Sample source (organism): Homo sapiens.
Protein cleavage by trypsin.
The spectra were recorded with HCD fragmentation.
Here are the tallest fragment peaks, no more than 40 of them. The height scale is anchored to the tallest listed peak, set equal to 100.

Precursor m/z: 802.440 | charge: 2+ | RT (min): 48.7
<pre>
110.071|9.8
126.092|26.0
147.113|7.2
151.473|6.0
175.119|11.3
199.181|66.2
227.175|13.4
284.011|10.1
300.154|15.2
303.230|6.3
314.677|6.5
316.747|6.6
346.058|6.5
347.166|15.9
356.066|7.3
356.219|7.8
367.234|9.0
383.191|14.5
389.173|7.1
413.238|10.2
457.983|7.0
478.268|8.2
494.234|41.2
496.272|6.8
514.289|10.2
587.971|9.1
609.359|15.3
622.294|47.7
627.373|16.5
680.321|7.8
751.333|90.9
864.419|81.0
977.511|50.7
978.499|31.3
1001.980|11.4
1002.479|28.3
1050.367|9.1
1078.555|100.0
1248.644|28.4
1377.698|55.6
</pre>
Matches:
1. IIEK[Acetyl]TLLEQFGDR 99%
Chemical formula: C72H118N18O23
Precursor neutral mass: 1602.865 Da
Peak assignments: 1078.56 (y(9)), 751.33 (y(6)), 864.42 (y(7)), 199.18 (a(2)), 1377.70 (y(11)), 977.51 (y(8)), 622.29 (y(5)), 494.23 (y(4)), 1248.64 (y(10)), 126.09 (Imm-K(ac)-NH3), 627.37 (b(5)), 347.17 (y(3)), 609.36 (b(5)-H2O), 300.15 (internal EK[Acetyl]), 227.18 (b(2)), 175.12 (y(1)), 413.24 (internal IEK[Acetyl]), 514.29 (internal IEK[Acetyl]T), 356.22 (b(3))